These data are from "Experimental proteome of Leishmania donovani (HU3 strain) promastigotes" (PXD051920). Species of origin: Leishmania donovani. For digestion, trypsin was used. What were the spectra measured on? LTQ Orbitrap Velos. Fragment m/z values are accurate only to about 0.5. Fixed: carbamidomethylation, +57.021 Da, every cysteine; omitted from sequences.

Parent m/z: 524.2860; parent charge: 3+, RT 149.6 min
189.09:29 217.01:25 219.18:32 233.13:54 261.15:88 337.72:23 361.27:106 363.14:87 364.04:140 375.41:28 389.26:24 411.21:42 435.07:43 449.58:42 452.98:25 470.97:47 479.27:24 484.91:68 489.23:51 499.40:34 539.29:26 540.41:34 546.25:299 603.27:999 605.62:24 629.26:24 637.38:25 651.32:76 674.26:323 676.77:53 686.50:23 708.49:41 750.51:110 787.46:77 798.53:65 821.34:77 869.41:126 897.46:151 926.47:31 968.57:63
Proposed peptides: {"VPHGVFLFAGGQWR": "99%"}
Modifications: none
Error: +10.0 ppm
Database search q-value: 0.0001
Observed mass: 1569.836 Da
Peak annotations:
361.27: y2
489.23: y3
546.25: y4
603.27: y5
674.26: y6
337.72: y6^2
821.34: y7
411.21: y7^2
637.38: b6
750.51: b7
897.46: b8
968.57: b9
484.91: b9^2
363.14: a4